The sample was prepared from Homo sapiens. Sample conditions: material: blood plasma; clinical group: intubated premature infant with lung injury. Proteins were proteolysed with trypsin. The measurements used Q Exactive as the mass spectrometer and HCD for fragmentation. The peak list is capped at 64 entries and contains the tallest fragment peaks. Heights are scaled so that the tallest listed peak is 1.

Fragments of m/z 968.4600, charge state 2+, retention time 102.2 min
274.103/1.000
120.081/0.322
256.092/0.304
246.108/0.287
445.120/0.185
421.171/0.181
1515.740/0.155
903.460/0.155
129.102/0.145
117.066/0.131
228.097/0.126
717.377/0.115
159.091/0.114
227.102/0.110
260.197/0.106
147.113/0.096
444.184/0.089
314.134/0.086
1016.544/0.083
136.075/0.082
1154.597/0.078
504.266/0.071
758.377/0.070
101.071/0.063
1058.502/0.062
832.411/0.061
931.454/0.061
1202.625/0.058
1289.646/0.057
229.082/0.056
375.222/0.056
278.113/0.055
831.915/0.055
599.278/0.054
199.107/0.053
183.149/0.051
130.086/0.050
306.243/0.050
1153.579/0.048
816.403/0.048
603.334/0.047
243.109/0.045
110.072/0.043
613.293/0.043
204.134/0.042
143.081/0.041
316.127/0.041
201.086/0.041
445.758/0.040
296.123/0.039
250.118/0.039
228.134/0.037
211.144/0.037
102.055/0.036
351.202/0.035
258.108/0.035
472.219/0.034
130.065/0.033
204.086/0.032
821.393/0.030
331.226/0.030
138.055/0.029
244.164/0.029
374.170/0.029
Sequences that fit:
- [Carbamidomethyl]-SEFPESWLWNVEDLK 70%
Observed mass: 1934.905 Da
Fragment matches: immonium E (102.055), a1 (117.066), immonium F (120.081), y1-H2O (129.102), y1-NH3 (130.086), y1 (147.113), immonium W (159.091), int(PE-CO) (199.107), int(PE) (227.102), a2 (246.108), b2-H2O (256.092), y2 (260.197), b2 (274.103), int(PES-H2O) (296.123), int(PES) (314.134), int(EFP) (374.170), y3 (375.222), b3 (421.171), y4 (504.266), y5 (603.334), int(PESWL) (613.293), y6 (717.377), y12 2+ (758.377), y13 2+ (831.915), y13 2+ isotope (832.411), y7 (903.460), y8 (1016.544), y9 (1202.625), y10 (1289.646), y12 (1515.740)